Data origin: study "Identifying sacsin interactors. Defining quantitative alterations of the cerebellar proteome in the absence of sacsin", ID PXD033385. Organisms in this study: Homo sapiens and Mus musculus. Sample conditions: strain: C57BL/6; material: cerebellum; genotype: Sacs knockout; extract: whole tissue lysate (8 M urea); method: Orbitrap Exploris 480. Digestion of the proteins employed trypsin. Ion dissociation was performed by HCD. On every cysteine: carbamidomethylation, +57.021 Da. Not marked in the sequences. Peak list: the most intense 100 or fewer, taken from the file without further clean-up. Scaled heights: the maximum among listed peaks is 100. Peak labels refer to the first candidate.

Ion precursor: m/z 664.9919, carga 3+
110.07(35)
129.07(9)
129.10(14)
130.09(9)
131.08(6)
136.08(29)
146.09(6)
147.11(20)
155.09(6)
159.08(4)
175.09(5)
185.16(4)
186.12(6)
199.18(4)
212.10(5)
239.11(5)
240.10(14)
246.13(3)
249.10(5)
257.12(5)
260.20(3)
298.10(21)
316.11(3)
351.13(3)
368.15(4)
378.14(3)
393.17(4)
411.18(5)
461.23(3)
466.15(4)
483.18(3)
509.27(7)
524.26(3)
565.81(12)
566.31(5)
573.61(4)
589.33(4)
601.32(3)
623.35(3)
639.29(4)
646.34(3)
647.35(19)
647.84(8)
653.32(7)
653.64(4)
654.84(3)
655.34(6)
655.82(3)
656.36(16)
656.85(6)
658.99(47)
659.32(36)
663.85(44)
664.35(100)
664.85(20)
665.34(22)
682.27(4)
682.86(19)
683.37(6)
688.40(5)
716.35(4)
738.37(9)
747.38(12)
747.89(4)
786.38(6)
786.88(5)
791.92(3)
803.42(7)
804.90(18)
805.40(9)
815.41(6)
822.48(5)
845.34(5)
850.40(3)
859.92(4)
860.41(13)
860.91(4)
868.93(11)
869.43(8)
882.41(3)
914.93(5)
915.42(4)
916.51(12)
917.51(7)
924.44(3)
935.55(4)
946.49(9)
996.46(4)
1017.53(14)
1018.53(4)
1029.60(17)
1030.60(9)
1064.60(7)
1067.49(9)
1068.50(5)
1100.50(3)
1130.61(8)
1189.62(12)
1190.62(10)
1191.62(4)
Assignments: 147.11: y(1) +K, 946.49: y(8), 1017.53: y(9) +A, 509.27: y(9)++, 1130.61: y(10) +L, 565.81: y(10)++, 647.35: y(11)++ +Y, 682.86: y(12)++ +A, 747.38: y(13)++ +E, 804.90: y(14)++ +D, 868.93: y(15)++ +Q, 257.12: b(2) +QQ, 129.10: y(1)-H2O, 130.09: y(1)-NH3, 859.92: y(15)-H2O++, 860.41: y(15)-NH3++, 239.11: b(2)-H2O, 240.10: b(2)-NH3, 368.15: b(3)-NH3, 483.18: b(4)-NH3, 682.27: b(6)-H2O, 845.34: b(7)-H2O, 786.38: b(14)-H2O++, 850.40: b(15)-H2O++, 914.93: b(16)-H2O++, 658.99: precursor-H2O+++, 131.08: int(AS-CO), 159.08: int(AS), 316.11: int(DEA), 136.08: immonium Y, 566.31: y(10)++ isotope, 647.84: y(11)++ isotope, 659.32: precursor-H2O+++ isotope, 747.89: y(13)++ isotope, 786.88: b(14)-H2O++ isotope, 805.40: y(14)++ isotope, 860.91: y(15)-NH3++ isotope, 869.43: y(15)++ isotope, 915.42: b(16)-H2O++ isotope
Possible sequences: {"QQQDEAYLASLRADQEK": "almost certain"}
Modified residues: none
Chemical formula: C83H133N25O32
Bonds covered: 9 of 16
Observed mass: 1991.954 Da
Probable co-eluting peptide: HCILDVSGNAIK, 2+, precursor 663.84. Ions: 260.20: y(2), 298.10: b(2), 411.18: b(3), 524.26: b(4), 589.33: y(6), 639.29: b(5), 688.40: y(7), 803.42: y(8), 916.51: y(9), 996.46: b(9), 1029.60: y(10), 1067.49: b(10), 1189.62: y(11)